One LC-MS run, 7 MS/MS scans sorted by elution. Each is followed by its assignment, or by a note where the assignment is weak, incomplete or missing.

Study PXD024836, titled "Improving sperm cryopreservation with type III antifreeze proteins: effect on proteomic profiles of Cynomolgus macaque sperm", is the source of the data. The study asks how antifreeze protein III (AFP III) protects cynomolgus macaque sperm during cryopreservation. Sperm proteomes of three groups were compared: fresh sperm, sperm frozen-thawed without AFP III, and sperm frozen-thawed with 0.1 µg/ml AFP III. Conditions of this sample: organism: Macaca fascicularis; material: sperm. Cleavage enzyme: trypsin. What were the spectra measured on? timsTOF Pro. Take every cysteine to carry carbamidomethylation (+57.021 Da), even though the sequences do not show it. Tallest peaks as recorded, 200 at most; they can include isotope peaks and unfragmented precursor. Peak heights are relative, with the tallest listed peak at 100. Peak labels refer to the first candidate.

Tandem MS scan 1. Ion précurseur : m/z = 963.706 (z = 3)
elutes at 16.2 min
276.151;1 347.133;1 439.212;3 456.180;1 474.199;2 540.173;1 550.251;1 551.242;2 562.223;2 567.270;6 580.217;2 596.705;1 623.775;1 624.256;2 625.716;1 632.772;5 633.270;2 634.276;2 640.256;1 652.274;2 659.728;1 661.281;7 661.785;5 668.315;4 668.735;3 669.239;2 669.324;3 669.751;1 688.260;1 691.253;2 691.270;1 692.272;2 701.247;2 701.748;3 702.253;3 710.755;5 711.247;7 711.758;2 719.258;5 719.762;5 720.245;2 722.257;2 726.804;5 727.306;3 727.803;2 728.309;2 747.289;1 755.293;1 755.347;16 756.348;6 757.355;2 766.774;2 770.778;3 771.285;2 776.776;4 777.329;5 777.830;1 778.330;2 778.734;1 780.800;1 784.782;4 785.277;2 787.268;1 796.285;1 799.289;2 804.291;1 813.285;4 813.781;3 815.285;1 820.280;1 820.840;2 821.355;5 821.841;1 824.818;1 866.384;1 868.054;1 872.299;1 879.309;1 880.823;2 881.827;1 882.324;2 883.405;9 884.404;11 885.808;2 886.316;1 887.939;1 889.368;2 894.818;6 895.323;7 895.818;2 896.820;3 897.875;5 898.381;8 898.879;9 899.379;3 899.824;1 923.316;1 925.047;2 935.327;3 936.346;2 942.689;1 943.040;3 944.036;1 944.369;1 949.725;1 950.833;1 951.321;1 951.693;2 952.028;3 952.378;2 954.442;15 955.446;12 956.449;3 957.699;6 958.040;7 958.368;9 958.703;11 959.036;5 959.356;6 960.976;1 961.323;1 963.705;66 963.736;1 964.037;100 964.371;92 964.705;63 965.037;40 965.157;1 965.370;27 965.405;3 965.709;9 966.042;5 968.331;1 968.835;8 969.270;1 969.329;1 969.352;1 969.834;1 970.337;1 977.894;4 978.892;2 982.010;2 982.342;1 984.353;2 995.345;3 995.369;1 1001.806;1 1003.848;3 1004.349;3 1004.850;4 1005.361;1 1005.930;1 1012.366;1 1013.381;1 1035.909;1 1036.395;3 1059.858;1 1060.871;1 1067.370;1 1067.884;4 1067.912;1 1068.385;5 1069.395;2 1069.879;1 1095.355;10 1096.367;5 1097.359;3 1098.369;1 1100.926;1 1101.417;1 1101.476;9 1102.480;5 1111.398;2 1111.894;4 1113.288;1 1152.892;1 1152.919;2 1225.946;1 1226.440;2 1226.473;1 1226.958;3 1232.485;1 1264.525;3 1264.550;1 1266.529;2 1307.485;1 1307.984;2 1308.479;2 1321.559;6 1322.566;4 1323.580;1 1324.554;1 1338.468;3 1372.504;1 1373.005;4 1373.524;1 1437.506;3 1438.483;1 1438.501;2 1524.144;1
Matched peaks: 276.151 y2; 347.133 int(M(ox)AQ); 439.212 y3; 474.199 int(PGSTM); 551.242 y9++; 562.223 b5; 567.270 y4; 596.705 b10++; 624.256 y10-NH3++; 632.772 y10++; 633.270 y10++ 13C; 652.274 y11-H2O++; 659.728 b12-H2O++; 661.281 y11++; 661.785 y11++ 13C; 668.315 y5; 668.735 b12++; 669.239 b12++ 13C; 669.324 y5 13C; 691.270 b6; 719.258 b13++; 719.762 b13++ 13C; 726.804 y12++; 727.306 y12++ 13C; 727.803 y12++ 13C2; 728.309 y12++ 13C3; 755.347 y6; 756.348 y6 13C; 757.355 y6 13C2; 777.329 y13++; 777.830 y13++ 13C; 778.330 y13++ 13C2; 784.782 b14++; 785.277 b14++ 13C; 804.291 b15-H2O++; 813.285 b15++; 813.781 b15++ 13C; 820.840 y14++; 866.384 y7-NH3; 883.405 y7; 885.808 b16-H2O++; 886.316 b16-H2O++ 13C; 889.368 y16-NH3++; 894.818 b16++; 895.323 b16++ 13C; 895.818 b16++ 13C2; 897.875 y16++; 898.381 y16++ 13C; 898.879 y16++ 13C2; 899.379 y16++ 13C3; 935.327 b8; 954.442 y8; 955.446 y8 13C; 956.449 y8 13C2; 957.699 p-H2O+++; 958.040 p-H2O+++ 13C; 958.368 p-H2O+++ 13C2; 958.703 p-H2O+++ 13C3; 963.705 p+++; 964.037 p+++ 13C; 964.371 p+++ 13C2; 964.705 p+++ 13C3; 968.331 b17++; 977.894 y17++; 995.345 b18-NH3++; 1003.848 b18++; 1004.349 b18++ 13C; 1004.850 b18++ 13C2; 1067.370 a9; 1067.884 b19++; 1068.385 b19++ 13C; 1095.355 b9; 1096.367 b9 13C; 1101.476 y9; 1102.480 y9 13C; 1111.398 b20++; 1111.894 b20++ 13C; 1152.919 b21-H2O++; 1225.946 b22++; 1226.440 b22++ 13C; 1264.525 y10; 1307.485 b23++; 1307.984 b23++ 13C; 1308.479 b23++ 13C2; 1321.559 y11; 1322.566 y11 13C; 1323.580 y11 13C2; 1437.506 b13; 1438.501 b13 13C
Rank 1: GKDTCEEDCPGSTMGYM(ox)AQSTQYEK [very strong, 99%]
Theoretical neutral mass: 2888.1245 Da

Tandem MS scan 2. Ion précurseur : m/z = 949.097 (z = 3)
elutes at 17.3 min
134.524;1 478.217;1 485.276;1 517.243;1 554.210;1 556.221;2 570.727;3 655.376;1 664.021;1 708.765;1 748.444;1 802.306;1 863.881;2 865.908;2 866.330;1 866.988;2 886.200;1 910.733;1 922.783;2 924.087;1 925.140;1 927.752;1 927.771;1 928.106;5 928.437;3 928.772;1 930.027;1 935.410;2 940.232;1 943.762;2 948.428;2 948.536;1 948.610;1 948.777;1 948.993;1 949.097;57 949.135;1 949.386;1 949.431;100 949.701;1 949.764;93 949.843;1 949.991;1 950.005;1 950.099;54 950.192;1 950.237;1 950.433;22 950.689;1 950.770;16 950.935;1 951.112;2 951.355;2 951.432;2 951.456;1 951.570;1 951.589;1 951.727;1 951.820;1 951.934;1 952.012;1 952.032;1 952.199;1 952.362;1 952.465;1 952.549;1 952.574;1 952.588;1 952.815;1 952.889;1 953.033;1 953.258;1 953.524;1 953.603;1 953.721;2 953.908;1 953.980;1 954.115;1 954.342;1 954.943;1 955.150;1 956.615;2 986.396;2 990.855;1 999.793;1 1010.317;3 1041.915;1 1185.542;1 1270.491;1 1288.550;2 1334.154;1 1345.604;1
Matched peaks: 478.217 y4; 570.727 y9++; 708.765 y11++; 866.330 y7; 927.771 p-CH4SO+++; 949.097 p+++; 949.431 p+++ 13C; 949.764 p+++ 13C2; 952.549 b9; 1288.550 y22++
Rank 1: IRPISSIGQVQSYM(ox)EHHCNNSTDR [strong, 90%]
Theoretical neutral mass: 2844.3032 Da

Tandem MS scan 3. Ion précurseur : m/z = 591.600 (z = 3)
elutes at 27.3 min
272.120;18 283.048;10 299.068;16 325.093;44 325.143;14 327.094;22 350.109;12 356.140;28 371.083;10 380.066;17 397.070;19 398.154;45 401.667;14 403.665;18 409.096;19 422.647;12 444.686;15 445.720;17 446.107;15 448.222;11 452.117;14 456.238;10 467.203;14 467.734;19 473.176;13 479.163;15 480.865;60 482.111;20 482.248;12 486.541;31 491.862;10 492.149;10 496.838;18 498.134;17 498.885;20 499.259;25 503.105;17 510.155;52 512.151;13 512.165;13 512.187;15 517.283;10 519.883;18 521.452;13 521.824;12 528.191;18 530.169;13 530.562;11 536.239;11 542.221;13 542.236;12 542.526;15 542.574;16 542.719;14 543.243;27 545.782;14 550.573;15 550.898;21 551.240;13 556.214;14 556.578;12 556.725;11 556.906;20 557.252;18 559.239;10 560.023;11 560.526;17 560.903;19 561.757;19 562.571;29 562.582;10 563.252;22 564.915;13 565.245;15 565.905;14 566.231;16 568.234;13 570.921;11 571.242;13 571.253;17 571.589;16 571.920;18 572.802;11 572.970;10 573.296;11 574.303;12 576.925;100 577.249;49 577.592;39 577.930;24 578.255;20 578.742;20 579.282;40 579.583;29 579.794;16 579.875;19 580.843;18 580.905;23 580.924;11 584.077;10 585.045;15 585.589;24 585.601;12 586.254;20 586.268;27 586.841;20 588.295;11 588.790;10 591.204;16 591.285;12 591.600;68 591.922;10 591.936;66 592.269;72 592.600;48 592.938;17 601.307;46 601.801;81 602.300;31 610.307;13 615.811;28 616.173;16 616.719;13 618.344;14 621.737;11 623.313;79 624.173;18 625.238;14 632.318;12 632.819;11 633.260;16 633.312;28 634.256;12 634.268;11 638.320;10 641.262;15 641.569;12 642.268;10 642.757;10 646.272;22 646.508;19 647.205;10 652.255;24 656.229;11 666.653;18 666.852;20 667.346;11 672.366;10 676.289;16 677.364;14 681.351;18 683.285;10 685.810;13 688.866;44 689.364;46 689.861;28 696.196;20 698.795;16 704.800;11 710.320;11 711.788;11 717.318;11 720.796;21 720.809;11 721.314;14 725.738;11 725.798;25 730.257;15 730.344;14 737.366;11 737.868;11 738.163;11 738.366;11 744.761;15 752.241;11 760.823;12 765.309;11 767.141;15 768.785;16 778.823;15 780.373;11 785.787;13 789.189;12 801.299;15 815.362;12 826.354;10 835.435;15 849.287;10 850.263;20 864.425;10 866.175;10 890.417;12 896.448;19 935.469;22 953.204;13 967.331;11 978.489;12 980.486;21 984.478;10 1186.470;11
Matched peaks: none
Rank 1: none found

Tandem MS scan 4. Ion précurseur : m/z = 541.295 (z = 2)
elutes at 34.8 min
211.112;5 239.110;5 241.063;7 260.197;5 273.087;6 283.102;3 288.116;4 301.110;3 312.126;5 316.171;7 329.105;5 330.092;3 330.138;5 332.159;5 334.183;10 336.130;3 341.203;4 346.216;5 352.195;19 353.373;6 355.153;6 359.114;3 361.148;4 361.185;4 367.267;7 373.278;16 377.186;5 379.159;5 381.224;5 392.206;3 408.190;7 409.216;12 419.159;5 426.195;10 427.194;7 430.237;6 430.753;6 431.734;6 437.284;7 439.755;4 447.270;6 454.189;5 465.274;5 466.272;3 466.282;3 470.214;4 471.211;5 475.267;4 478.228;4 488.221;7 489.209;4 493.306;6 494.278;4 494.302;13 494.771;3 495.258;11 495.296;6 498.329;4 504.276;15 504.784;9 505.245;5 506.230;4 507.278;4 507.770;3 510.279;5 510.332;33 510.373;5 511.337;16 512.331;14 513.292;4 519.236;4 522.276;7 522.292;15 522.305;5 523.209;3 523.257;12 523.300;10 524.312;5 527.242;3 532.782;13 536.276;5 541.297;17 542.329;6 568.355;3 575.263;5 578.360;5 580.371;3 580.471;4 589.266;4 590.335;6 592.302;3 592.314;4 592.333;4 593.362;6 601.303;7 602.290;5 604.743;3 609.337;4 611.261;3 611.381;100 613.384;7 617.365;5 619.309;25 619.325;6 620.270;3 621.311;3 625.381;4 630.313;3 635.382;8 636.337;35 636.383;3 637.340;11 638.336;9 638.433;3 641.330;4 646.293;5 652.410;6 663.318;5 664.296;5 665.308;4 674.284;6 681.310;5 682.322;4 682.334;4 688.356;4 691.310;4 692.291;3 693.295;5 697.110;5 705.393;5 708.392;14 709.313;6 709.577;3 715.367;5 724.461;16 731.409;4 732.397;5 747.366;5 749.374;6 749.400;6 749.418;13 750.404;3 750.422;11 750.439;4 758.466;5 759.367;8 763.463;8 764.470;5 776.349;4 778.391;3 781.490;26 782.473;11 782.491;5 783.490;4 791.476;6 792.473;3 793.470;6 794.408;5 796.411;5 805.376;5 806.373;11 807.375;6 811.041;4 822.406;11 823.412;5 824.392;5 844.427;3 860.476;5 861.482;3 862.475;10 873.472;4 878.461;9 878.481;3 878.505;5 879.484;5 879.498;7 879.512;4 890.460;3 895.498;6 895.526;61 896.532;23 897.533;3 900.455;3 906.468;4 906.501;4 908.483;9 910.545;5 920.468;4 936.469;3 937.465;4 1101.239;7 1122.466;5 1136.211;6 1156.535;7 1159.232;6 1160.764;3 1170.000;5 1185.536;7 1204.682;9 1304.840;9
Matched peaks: none
Rank 1: unidentified

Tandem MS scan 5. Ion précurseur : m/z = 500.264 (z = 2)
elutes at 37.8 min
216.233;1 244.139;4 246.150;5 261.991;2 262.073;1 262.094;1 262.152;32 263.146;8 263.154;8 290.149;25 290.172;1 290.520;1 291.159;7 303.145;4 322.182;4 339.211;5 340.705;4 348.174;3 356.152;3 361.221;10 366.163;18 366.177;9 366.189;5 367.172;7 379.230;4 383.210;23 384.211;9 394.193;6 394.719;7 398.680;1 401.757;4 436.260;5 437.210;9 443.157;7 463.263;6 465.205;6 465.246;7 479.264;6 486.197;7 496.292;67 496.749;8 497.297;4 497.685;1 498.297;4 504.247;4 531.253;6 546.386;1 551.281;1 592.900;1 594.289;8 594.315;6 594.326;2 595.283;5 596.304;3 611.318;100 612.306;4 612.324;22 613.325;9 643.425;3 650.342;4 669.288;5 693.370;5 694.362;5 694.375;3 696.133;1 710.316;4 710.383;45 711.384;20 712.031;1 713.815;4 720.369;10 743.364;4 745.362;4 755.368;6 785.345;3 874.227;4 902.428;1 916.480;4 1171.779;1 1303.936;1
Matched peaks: none
Rank 1: unidentified

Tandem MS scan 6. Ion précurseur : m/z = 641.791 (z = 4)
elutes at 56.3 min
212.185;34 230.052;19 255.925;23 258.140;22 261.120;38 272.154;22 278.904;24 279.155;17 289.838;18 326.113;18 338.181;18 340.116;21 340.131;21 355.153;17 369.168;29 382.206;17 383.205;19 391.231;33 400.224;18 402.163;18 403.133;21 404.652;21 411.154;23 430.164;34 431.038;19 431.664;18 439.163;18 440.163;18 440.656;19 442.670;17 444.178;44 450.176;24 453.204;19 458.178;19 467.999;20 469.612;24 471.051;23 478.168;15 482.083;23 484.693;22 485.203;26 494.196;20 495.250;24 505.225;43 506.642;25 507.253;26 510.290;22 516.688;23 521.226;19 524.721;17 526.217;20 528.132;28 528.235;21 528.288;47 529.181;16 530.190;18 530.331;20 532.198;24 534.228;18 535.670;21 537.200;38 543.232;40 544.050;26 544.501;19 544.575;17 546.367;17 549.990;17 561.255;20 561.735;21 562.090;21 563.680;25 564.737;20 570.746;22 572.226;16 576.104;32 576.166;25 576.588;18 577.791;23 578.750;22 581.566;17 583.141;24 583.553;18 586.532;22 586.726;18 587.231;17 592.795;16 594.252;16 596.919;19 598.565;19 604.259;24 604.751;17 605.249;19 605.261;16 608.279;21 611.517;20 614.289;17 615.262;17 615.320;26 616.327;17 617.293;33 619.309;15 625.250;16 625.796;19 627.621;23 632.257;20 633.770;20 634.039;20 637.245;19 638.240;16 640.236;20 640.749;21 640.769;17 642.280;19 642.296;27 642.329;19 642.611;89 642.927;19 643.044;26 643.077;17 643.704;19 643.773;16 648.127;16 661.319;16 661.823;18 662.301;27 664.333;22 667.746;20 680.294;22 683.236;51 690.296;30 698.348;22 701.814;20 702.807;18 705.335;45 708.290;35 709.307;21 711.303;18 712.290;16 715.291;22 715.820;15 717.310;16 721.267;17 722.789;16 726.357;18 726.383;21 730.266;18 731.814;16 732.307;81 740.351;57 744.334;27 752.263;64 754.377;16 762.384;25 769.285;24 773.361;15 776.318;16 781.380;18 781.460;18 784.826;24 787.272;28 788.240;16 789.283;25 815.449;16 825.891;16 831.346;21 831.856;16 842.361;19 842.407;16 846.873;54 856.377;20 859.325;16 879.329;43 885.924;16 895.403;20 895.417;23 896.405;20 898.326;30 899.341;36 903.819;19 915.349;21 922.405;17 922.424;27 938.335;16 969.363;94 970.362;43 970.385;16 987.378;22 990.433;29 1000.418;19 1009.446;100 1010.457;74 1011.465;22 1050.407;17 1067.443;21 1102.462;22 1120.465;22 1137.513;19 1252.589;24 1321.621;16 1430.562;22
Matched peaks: 258.140 int(VAS); 261.120 y2-NH3; 272.154 int(SAL); 338.181 int(SHL); 391.231 y3; 430.164 b4-H2O; 453.204 y7-NH3++; 458.178 b8++; 484.693 b9-H2O++; 505.225 y8++; 528.288 y4; 534.228 b10-H2O++; 543.232 b10++; 578.750 b11++; 615.320 y5; 616.327 y5 13C; 617.293 y10-NH3++; 625.796 y10++; 661.319 y11++; 661.823 y11++ 13C; 683.236 b6-NH3; 740.351 y13++; 762.384 y6; 769.285 b7-H2O; 781.380 y14-NH3++; 898.326 b8-NH3; 915.349 b8; 922.424 y7; 969.363 b9-NH3; 970.362 b9-NH3 13C; 1009.446 y8; 1010.457 y8 13C; 1011.465 y8 13C2; 1067.443 b10-H2O; 1120.465 y9-NH3; 1137.513 y9; 1321.621 y11
Rank 1: QTMSHDSQAVASALQSCFSHLMK [strong, 90%]
Theoretical neutral mass: 2563.1618 Da

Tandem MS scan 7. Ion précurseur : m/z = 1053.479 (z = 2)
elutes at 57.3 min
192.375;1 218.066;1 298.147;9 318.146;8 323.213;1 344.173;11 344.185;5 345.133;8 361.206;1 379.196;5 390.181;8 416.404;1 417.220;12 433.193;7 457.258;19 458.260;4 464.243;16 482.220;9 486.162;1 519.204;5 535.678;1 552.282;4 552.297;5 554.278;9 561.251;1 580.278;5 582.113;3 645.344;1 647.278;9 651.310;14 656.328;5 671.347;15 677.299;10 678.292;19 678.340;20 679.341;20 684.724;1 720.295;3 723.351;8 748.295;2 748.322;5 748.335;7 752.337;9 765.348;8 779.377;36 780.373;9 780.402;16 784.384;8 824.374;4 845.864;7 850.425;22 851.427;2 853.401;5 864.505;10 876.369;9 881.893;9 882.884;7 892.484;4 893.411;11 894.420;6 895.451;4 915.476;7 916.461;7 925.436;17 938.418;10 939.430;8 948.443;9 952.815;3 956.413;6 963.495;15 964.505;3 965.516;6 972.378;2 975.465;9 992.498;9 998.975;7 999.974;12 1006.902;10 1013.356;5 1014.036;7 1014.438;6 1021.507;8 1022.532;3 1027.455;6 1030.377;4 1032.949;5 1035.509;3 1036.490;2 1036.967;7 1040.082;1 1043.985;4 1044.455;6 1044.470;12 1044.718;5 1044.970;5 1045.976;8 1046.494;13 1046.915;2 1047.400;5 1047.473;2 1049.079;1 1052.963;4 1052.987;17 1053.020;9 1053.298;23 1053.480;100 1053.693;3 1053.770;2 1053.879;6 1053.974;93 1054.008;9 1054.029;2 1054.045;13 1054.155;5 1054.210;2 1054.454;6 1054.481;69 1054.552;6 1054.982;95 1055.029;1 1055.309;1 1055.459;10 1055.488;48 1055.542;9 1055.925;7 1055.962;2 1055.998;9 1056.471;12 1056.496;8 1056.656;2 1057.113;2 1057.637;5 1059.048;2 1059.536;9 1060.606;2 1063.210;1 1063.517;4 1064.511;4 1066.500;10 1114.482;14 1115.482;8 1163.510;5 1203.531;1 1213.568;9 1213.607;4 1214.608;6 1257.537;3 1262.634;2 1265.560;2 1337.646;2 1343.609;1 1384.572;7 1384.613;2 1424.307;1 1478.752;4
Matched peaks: 318.146 b3; 417.220 b4; 464.243 y4; 552.282 a5; 580.278 b5; 651.310 b6; 748.335 b7-NH3; 765.348 b7; 824.374 y7-NH3; 876.369 b8-NH3; 893.411 b8; 894.420 b8 13C; 938.418 y8-H2O; 939.430 y8-H2O 13C; 956.413 y8; 975.465 b9-NH3; 992.498 b9; 1044.470 p-H2O++; 1044.970 p-H2O++ 13C; 1046.494 b10-NH3; 1053.480 p++; 1063.517 b10; 1114.482 y10; 1115.482 y10 13C; 1213.568 y11; 1265.560 b12
Rank 1: GLM(ox)VYANQVASDM(ox)MVSVMK [weak, 60%]; GLM(ox)VYANQVASDMM(ox)VSVMK [very weak, 35%]
Positional isomers that this scan does not fully resolve.